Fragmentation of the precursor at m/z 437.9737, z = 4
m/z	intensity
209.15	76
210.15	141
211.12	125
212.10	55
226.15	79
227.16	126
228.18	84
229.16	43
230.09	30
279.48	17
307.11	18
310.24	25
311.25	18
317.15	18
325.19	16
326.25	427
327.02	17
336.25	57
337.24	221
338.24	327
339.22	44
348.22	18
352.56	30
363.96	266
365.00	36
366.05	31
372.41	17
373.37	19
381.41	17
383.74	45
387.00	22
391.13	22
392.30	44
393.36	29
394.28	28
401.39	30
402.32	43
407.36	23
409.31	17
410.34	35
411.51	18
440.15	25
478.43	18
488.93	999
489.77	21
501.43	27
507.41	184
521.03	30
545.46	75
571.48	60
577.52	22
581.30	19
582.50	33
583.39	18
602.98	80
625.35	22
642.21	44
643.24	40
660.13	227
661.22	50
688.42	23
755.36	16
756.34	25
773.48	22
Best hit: DNSDIDIPLAHHFVR, probability 99%
Elemental formula: C77H117N23O24 | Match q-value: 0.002 | Source protein: Rho-GTPase-activating protein RGD3 (RGD3, P38870) | Species: Saccharomyces cerevisiae | Observed mass: 1747.866 Da
Fragment assignments:
488.93  y8++
326.25  y8+++
363.96  y9+++
660.13  b6+
507.41  y13+++
602.98  y10++
661.22  b6+ iso1
642.21  b6-H2O+
773.48  b7+

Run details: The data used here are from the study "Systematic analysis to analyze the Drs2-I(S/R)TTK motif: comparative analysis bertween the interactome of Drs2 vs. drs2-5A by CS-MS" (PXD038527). Derived from Saccharomyces cerevisiae. Conditions of this sample: material: cells; treatment: DSSO crosslinking 2.5 mM; extract: GFP-Trap pull-down. Proteins were proteolysed with trypsin. Fragmentation was carried out by CID, with LTQ Orbitrap Velos as the instrument. Low-resolution MS/MS; allow 0.5 m/z on fragment masses.